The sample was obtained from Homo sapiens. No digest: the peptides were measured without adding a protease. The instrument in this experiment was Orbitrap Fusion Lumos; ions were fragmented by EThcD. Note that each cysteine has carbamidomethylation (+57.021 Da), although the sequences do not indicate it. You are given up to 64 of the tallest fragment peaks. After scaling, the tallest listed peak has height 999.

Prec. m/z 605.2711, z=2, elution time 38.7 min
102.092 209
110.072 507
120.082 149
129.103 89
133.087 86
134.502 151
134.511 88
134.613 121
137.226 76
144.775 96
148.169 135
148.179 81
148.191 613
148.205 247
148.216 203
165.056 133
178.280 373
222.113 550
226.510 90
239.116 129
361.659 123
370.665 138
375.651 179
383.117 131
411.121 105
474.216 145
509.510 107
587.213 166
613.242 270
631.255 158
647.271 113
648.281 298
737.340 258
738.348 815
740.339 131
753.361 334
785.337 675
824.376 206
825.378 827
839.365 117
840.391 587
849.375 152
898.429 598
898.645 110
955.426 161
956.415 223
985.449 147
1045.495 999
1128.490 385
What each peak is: 1045.495 c9; 825.378 z7+H; 738.348 z6+H; 785.337 c7; 898.429 c8; 840.391 y7; 110.072 H immonium; 753.361 y6; 648.281 c6; 613.242 b6-H2O; 737.340 z6; 824.376 z7; 375.651 b7-H2O(2+); 955.426 z8; 631.255 b6; 120.082 F immonium; 474.216 c4; 239.116 b2; 647.271 c6-H
Top candidate: HTMSSSHLFY - high
Modified residues: none; Molecular formula: C54H76N14O16S; Mass error: -0.7 ppm; Share of listed intensity explained: 58%; Backbone bonds with an ion: 7 of 9; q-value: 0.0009; From protein: Insulin-like growth factor 1 (IGF1, P05019); Protein positions: 25-34; Protein's organism: Homo sapiens; Order taken from the database: H1-T2